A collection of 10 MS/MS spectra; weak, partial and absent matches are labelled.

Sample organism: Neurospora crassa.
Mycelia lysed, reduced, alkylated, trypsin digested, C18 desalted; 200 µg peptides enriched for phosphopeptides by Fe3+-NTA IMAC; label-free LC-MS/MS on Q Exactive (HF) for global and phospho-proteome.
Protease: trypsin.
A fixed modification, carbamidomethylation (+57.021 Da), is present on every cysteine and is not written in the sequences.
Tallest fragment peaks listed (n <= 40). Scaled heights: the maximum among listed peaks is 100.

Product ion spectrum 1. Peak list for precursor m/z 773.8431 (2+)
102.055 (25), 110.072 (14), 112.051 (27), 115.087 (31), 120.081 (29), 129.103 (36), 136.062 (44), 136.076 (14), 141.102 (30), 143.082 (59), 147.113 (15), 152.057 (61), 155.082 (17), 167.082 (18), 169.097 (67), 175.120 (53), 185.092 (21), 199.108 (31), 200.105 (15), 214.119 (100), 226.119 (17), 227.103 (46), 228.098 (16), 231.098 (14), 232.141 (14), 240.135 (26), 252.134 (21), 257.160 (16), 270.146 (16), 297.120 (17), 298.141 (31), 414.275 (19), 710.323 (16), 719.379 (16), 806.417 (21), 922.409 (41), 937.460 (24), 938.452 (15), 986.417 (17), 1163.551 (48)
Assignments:
mz,ion
175.120,y1
232.141,y2
143.082,b2
214.119,b3
719.379,y7-H3PO4
806.417,y8-H3PO4
937.460,y9-H3PO4
1163.551,y11-H3PO4
115.087,a2
240.135,int AAP
298.141,int APE
102.055,imm E
136.076,imm Y
Best candidate: AAAAPEMSAAS(+79.97)LYGR picked at isotope +1, probability 0.80; else AAAAPEMS(+79.97)AASLYGR picked at isotope +1, probability 0.10

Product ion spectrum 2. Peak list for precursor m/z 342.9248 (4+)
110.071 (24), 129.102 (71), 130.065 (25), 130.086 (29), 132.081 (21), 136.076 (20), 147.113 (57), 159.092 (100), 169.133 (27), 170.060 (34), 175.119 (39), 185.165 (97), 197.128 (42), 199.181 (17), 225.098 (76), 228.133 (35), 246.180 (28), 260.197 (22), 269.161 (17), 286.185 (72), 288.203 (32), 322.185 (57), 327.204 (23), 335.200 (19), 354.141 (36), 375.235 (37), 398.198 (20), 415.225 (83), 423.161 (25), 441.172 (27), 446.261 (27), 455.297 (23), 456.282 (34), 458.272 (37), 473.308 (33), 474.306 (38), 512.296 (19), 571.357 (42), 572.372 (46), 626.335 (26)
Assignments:
mz,ion
286.185,y2
322.185,y5 2+
415.225,y6 2+
225.098,b2
354.141,b3
441.172,b4
269.161,y2-NH3
512.296,y4-NH3
626.335,y5-NH3
423.161,b4-H2O
110.071,imm H
159.092,imm W
Best candidate: SHESVWNSRPR(+14.02), probability 0.45; else SHESVWNSR(+14.02)PR, probability 0.40; else something unlisted, probability 0.15

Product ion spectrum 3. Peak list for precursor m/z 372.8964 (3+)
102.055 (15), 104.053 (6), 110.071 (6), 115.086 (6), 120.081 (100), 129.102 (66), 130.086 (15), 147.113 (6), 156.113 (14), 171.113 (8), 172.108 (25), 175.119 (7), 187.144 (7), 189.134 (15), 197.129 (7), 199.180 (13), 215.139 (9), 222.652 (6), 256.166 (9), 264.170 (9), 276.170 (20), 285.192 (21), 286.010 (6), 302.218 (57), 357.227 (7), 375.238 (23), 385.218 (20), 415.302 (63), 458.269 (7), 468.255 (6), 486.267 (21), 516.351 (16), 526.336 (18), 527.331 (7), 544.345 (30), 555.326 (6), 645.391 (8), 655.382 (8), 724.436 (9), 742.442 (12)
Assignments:
mz,ion
189.134,y1
302.218,y2
415.302,y3
544.345,y4
645.391,y5
742.442,y6
276.170,b2
375.238,b3
172.108,y1-NH3
285.192,y2-NH3
526.336,y4-H2O
724.436,y6-H2O
357.227,b3-H2O
555.326,b5-H2O
197.129,int VP
102.055,imm E
120.081,imm F
Best candidate: FKVPTELLR(+14.02), probability 0.90

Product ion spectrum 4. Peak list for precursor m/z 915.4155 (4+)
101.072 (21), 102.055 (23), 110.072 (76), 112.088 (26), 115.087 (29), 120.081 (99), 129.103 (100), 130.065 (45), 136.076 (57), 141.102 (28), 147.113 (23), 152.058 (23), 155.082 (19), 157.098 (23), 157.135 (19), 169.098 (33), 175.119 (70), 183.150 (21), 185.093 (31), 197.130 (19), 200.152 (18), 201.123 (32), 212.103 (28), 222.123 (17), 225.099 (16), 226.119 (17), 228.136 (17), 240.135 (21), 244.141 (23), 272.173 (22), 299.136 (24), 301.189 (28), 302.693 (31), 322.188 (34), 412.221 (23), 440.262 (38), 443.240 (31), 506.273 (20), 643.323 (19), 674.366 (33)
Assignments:
mz,ion
175.119,y1
506.273,y4
674.366,y6
185.093,b2
299.136,b3
412.221,b4
244.141,y2-H2O
643.323,y12-H3PO4 2+
157.098,a2
101.072,imm Q
102.055,imm E
110.072,imm H
112.088,imm R-NH3
120.081,imm F
Best candidate: SPNLSPSHNHQQSLSTAVSEGDSSRPDS(+79.97)PAPFSR picked at isotope +2, probability 0.35; else SPNLSPSHNHQQSLSTAVSEGDSS(+79.97)RPDSPAPFSR picked at isotope +2, probability 0.05; else SPNLSPSHNHQQSLSTAVSEGDS(+79.97)SRPDSPAPFSR picked at isotope +2, probability 0.05; else something unlisted, probability 0.55

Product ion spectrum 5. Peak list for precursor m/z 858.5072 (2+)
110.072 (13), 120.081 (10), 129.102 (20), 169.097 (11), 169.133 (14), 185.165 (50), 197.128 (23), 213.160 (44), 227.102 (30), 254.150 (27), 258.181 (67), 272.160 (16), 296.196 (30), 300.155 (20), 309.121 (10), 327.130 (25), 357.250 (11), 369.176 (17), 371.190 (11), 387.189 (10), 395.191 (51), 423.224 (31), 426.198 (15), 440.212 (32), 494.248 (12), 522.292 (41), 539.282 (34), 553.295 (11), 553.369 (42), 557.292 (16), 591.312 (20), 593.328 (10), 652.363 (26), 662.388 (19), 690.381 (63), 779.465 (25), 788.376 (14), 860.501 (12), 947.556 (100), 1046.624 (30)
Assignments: nothing assigned
Best candidate: no confident match

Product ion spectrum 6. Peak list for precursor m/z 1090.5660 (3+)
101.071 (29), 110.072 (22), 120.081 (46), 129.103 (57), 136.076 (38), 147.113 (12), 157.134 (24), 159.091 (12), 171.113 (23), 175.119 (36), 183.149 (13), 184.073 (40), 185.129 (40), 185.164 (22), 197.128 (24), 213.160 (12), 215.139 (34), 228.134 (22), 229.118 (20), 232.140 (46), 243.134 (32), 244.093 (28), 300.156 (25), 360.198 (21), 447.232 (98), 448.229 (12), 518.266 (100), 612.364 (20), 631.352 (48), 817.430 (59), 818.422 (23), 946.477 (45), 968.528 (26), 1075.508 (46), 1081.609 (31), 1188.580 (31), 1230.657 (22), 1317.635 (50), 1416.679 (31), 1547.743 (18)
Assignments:
mz,ion
175.119,y1
232.140,y2
360.198,y3
447.232,y4
518.266,y5
631.352,y6
817.430,y7
946.477,y8
1075.508,y9
1188.580,y10
1317.635,y11
1547.743,y13
185.129,b2
612.364,b6
968.528,b10
1081.609,b11
157.134,a2
171.113,int GI
215.139,int EI-CO
228.134,int VQ
229.118,int ID
243.134,int EI
244.093,int EN
300.156,int GEI
101.071,imm Q
159.091,imm W
Best candidate: AIIKGEIDAGIGLENVQMVELEEWLASQGR picked at isotope +1, probability 0.70; else AIIKGEIDAGIGLEN(+0.98)VQMVELEEWLASQGR, probability 0.25; else AIIKGEIDAGIGLENVQ(+0.98)MVELEEWLASQGR, probability 0.05

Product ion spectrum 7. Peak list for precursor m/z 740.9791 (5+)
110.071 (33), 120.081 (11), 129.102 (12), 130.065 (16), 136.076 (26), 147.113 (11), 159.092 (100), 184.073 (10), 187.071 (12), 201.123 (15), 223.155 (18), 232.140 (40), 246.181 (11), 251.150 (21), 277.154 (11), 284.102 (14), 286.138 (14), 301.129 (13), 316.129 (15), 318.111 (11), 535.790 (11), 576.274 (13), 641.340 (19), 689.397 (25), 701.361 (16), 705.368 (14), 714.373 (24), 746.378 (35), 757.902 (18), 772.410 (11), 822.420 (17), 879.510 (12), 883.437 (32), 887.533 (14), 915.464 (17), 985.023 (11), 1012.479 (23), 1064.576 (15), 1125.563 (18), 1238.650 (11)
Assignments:
mz,ion
232.140,y2
576.274,y5
746.378,y7
883.437,y8
1012.479,y9
1125.563,y10
1238.650,y11
701.361,y12 2+
757.902,y13 2+
822.420,y14 2+
915.464,y15 2+
187.071,b2
286.138,b3
772.410,b7
535.790,b10 2+
714.373,b14 2+
641.340,b13-H2O 2+
705.368,b14-H2O 2+
223.155,int HI-CO
251.150,int HI
277.154,int LY
316.129,int WE
110.071,imm H
136.076,imm Y
159.092,imm W
Best candidate: GEVVHIHLGQAGTQLGNSAWELYLLEHGLTQDGR picked at isotope +2, probability 0.70; else GEVVHIHLGQAGTQLGN(+0.98)SAWELYLLEHGLTQDGR picked at isotope +1, probability 0.15

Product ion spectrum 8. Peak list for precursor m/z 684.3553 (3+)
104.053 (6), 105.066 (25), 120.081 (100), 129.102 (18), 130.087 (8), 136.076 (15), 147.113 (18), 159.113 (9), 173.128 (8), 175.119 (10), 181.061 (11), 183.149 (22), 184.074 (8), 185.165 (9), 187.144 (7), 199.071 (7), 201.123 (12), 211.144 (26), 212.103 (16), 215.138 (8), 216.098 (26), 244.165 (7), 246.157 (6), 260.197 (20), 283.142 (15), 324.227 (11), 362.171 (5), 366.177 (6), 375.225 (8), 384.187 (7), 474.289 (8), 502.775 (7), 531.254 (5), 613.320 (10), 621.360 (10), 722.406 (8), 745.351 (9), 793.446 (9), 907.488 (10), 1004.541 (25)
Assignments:
mz,ion
147.113,y1
260.197,y2
375.225,y3
474.289,y4
621.360,y5
722.406,y6
793.446,y7
907.488,y8
1004.541,y9
502.775,y9 2+
216.098,b2
129.102,y1-H2O
130.087,y1-NH3
199.071,b2-NH3
173.128,int LS-CO
183.149,int PL-CO
201.123,int LS
211.144,int PL
212.103,int PN
283.142,int PNA
324.227,int PLL
362.171,int FVD
384.187,int PNAT
531.254,int PNATF
613.320,int PLLSSD
120.081,imm F
Best candidate: SQPLLSSDAFPNATFVDLK picked at isotope +1, probability 0.99

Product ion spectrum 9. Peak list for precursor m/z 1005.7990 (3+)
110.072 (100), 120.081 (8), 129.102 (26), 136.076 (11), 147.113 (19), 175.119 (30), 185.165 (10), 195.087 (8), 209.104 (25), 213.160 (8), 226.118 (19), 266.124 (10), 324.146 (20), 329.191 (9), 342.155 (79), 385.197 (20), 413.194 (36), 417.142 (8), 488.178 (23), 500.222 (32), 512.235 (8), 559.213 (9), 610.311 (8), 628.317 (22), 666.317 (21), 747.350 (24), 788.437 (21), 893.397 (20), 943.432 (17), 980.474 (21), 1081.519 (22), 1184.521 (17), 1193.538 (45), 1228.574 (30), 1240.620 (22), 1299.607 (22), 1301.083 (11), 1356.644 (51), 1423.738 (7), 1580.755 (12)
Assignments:
mz,ion
175.119,y1
666.317,y6
980.474,y9
1081.519,y10
1228.574,y11
1299.607,y12
1356.644,y13
747.350,y14 2+
1580.755,y15
943.432,y18 2+
1193.538,y23 2+
1301.083,y25 2+
342.155,b3
413.194,b4
500.222,b5
628.317,b6
893.397,b18 2+
1184.521,y23-H2O 2+
324.146,b3-H2O
610.311,b6-H2O
385.197,a4
195.087,int GH
209.104,int HA
266.124,int GHA
110.072,imm H
120.081,imm F
Best candidate: FGHASKPSNSDTGFSHGAFTSNISGFAER picked at isotope +2, probability 0.99

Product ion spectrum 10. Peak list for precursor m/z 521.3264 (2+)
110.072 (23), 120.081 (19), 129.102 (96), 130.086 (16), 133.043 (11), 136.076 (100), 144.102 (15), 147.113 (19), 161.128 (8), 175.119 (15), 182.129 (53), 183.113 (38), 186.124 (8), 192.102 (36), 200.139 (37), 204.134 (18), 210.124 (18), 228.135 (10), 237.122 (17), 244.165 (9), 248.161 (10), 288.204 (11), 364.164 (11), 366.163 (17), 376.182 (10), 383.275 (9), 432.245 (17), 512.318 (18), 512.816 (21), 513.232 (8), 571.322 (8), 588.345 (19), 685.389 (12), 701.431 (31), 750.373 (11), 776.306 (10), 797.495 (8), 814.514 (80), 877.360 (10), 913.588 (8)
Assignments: nothing assigned
Best candidate: unknown